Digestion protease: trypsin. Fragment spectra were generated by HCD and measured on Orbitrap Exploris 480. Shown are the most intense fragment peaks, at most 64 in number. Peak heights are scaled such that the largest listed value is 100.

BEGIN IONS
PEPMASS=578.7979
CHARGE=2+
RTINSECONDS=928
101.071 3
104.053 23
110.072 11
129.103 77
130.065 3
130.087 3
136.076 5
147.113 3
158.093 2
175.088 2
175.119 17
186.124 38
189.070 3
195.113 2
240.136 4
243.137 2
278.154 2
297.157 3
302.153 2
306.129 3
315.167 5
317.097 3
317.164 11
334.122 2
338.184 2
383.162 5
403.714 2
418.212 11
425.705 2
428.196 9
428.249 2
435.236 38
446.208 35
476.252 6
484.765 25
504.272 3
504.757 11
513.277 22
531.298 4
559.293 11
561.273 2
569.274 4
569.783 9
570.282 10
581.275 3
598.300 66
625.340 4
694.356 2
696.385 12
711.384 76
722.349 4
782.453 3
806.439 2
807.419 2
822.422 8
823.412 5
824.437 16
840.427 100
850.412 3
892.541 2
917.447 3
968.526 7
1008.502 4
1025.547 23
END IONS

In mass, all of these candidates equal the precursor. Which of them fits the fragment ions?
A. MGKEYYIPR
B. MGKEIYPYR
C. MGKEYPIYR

B, namely MGKEIYPYR. The b and y ions that match come to 10 for A, 15 for B and 11 for C.

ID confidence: very strong, 99%
Matched peaks:
175.119,y1
338.184,y2
435.236,y3
598.300,y4
711.384,y5
840.427,y6
968.526,y7
484.765,y7++
1025.547,y8
513.277,y8++
189.070,b2
317.164,b3
446.208,b4
559.293,b5
722.349,b6
158.093,y1-NH3
418.212,y3-NH3
581.275,y4-NH3
694.356,y5-NH3
822.422,y6-H2O
476.252,y7-NH3++
504.272,y8-H2O++
428.196,b4-H2O
531.298,a5
570.282,parent-NH3++
186.124,internal GK
243.137,internal EI
297.157,internal GKE-H2O
315.167,internal GKE
428.249,internal GKEI
104.053,M immonium
136.076,Y immonium